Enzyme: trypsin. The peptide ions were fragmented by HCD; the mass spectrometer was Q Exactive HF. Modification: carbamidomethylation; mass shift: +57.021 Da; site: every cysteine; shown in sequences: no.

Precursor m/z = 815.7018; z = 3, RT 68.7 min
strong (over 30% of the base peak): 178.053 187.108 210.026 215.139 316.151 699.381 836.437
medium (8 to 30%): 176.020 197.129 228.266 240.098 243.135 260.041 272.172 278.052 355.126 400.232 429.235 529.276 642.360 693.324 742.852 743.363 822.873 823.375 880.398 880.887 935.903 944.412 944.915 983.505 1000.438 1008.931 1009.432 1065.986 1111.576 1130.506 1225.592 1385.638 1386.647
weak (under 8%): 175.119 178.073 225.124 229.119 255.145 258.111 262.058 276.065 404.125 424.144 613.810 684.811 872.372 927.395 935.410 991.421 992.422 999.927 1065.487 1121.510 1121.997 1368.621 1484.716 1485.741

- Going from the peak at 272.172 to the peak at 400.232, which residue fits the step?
  A gap of 128.060 fits glutamine (Q), residue mass 128.059.

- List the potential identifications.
  SVEIEQDCVCNQFHGIEQPR
Probability: 0.99

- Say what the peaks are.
  187.11 is b2, 316.15 is b3, 699.38 is y6, 836.44 is y7, 215.14 is int(EI-CO), 272.17 is y2, 1386.65 is y11 iso1, 693.32 is y11++, 823.38 is y13++ iso1, 983.51 is y8, 1385.64 is y11, 1009.43 is y16++ iso1, 935.90 is y15-NH3++, 529.28 is y4, 822.87 is y13++, 944.92 is y15++ iso1, 400.23 is y3, 1008.93 is y16++, 243.14 is int(EI), 880.40 is y14++, 1111.58 is y9, 1225.59 is y10, 742.85 is y12++, 1000.44 is y16-NH3++, 1065.99 is y17++ iso1, 240.10 is int(EQ-H2O), 429.24 is b4, 944.41 is y15++, 642.36 is y5, 684.81 is y11-NH3++, 225.12 is int(EI-H2O), 276.07 is int(DC), 1484.72 is y12, 175.12 is y1, 255.15 is y2-NH3, 999.93 is y16-H2O++, 404.13 is int(QDC), 258.11 is int(EQ), 1065.49 is y17++, 935.41 is y15-H2O++, 229.12 is int(VE), 1368.62 is y11-NH3

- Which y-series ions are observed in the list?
  y1, y2, y3, y4, y5, y6, y7, y8, y9, y10, y11, y12, y13, y14, y15, y16 and y17.

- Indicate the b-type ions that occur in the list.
  b2, b3 and b4.

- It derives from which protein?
  Apolipophorins (LOC112453878, A0A6J1PMU0, Temnothorax curvispinosus), residues 3342 to 3361 (not unique: other genes encoding it, 1).

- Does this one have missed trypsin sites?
  None were missed.